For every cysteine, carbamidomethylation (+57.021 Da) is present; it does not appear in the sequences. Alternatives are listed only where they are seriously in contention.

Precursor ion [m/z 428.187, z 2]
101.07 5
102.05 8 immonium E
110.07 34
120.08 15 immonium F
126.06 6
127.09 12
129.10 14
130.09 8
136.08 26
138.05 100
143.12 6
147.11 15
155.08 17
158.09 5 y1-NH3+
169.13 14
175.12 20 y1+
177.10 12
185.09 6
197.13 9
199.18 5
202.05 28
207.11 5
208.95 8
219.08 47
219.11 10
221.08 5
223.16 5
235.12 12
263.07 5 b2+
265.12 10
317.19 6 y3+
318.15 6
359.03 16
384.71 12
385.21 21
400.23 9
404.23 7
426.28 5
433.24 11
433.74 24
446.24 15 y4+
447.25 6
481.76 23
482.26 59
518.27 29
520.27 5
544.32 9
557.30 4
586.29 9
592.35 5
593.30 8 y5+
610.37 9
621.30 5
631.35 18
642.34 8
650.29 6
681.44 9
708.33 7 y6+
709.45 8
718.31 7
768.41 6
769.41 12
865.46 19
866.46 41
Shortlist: {"M[Oxidation]DFEAAR": "90%"}
Modified residues: oxidation on M1 | Explained intensity: 10% | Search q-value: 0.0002 | Precursor neutral mass: 854.359 Da
Looks chimeric with: AM[Oxidation]VPPHINAGTR (3+), giving b2+ = 219.08; b3+ = 318.15; y4+ = 404.23; y5+ = 518.27; y6+ = 631.35; y7+ = 768.41; y8+ = 865.46

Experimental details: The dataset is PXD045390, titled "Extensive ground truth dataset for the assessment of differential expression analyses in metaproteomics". The digestion used trypsin. Fragmentation by HCD; spectra measured on Orbitrap Exploris 480.